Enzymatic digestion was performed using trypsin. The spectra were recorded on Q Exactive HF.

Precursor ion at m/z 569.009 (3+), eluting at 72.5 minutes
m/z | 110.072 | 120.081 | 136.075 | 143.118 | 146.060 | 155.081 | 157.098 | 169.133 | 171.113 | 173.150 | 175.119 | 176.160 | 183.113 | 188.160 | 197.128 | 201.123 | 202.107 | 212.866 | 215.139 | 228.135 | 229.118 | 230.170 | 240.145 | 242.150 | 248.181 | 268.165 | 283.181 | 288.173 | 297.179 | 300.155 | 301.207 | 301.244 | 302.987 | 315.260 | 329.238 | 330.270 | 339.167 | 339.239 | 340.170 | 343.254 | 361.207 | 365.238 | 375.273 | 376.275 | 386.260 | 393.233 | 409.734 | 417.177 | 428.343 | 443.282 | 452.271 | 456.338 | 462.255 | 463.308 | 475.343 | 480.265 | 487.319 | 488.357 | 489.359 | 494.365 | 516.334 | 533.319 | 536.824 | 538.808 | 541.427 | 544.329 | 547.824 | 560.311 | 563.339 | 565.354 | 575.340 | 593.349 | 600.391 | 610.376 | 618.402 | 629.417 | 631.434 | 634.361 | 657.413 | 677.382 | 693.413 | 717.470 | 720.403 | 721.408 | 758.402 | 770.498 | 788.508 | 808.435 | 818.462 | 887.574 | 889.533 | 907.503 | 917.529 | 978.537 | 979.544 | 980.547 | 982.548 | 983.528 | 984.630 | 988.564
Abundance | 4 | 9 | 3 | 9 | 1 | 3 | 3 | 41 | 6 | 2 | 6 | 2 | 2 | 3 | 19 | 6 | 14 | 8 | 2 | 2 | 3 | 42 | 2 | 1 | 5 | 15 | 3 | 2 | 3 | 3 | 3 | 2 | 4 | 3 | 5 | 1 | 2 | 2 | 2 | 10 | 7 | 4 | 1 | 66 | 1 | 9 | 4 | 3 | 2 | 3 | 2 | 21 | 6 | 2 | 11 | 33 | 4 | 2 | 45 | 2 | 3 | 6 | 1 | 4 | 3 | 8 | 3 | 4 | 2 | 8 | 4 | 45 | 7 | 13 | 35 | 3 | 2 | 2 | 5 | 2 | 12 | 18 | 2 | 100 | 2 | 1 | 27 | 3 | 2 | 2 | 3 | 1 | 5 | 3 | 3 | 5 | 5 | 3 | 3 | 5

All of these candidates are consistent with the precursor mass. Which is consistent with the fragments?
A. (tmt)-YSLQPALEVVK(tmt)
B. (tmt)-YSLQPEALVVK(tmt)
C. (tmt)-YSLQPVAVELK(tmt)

The peptide is (tmt)-YSLQPVAVELK(tmt) (C). Ion types: b and y; matched: 9 for A, 9 for B and 14 for C.

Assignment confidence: 99%
Peak labels:
y1 +K(tmt): 376.275
y2 +L: 489.359
y3 +E: 618.402
y4 +V: 717.470
y5 +A: 788.508
y6 +V: 887.574
y7 +P: 984.630
b1 +(tmt)-Y: 393.233
b2 +S: 480.265
b3 +L: 593.349
b4 +Q: 721.408
b5 +P: 818.462
b6 +V: 917.529
b7 +A: 988.564
y3-H2O: 600.391
y5-H2O: 770.498
b2-H2O: 462.255
b3-H2O: 575.340
a1: 365.238
a2: 452.271
a3: 565.354
a4: 693.413
a6: 889.533
prec-NH3^3: 563.339
internal VA-CO: 143.118
internal PV-CO: 169.133
internal VA: 171.113
internal SL-H2O: 183.113
internal PV: 197.128
internal SL: 201.123
internal VE: 229.118
internal LQ: 242.150
internal PVA: 268.165
internal AVE: 300.155
immonium Y: 136.075
cleaved tag: 230.170